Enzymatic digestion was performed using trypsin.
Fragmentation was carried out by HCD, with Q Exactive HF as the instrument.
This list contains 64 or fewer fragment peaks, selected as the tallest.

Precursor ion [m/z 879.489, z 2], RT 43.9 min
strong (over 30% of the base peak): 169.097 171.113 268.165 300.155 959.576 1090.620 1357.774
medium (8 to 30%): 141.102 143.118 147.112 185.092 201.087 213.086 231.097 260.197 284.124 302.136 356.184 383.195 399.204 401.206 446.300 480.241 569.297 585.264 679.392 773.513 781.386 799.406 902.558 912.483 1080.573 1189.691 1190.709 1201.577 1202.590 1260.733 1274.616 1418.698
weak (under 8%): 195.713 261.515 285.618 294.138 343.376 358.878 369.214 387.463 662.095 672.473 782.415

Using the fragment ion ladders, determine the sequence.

With a charge of 2+, the precursor at m/z 879.489 amounts to 1756.963 Da as a neutral molecule.

y ions: C-terminus first, starting mass water plus a proton (19.018):
y1 147.112: +128.094 = K
y2 260.197: +113.085 = L/I
y4 446.300: +186.103 = a gap (could be S + V, in either order)
y6 672.473: +226.173 = tentatively L/I + L/I
y7 773.513: +101.040 = T
y8 902.558: +129.045 = E
y9 959.576: +57.018 = G
y10 1090.620: +131.044 = M
y11 1189.691: +99.071 = V
y12 1260.733: +71.042 = A
y13 1357.774: +97.041 = P
Intact peptide (MH+) less the final y ion: 400.20 = an unassigned stretch

The b ions, taken from the N-terminus, build up from a proton (1.007):
b2 171.113: +170.106 = a gap (could be A + V, or G + L/I, in either order)
b3 300.155: +129.042 = E
b4 401.206: +101.051 = T
b6 569.297: +168.091 = a gap (could be A + P, in either order)
b8 799.406: +230.109 = a gap (could be E + T, or M + V, in either order)

Result: [170.106]ETPAVMGET[226.173][186.103]LK, incomplete where a mass is shown. Mass does not tell L from I, so L stands for either.

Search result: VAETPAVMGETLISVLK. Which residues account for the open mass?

VA accounts for the 170.106 gap (calc. 170.106).
LI accounts for the 226.173 gap (calc. 226.168).
SV accounts for the 186.103 gap (calc. 186.100).
Whole peptide: calculated 1756.964 Da, measured 1756.963.

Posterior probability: 99%
Identified fragments: 141.102 internal-PA-CO, 143.118 a2, 147.112 y1, 169.097 internal-PA, 171.113 b2, 201.087 internal-AE, 213.086 internal-ET-H2O, 231.097 internal-ET, 260.197 y2, 268.165 internal-PAV, 284.124 internal-AET-H2O, 300.155 b3, 302.136 internal-AET, 369.214 internal-TPAV, 383.195 b4-H2O, 399.204 internal-PAVM, 401.206 b4, 446.300 y4, 480.241 b5-H2O, 569.297 b6, 672.473 y6, 679.392 y13++, 773.513 y7, 781.386 b8-H2O, 799.406 b8, 902.558 y8, 959.576 y9, 1090.620 y10, 1189.691 y11, 1260.733 y12, 1357.774 y13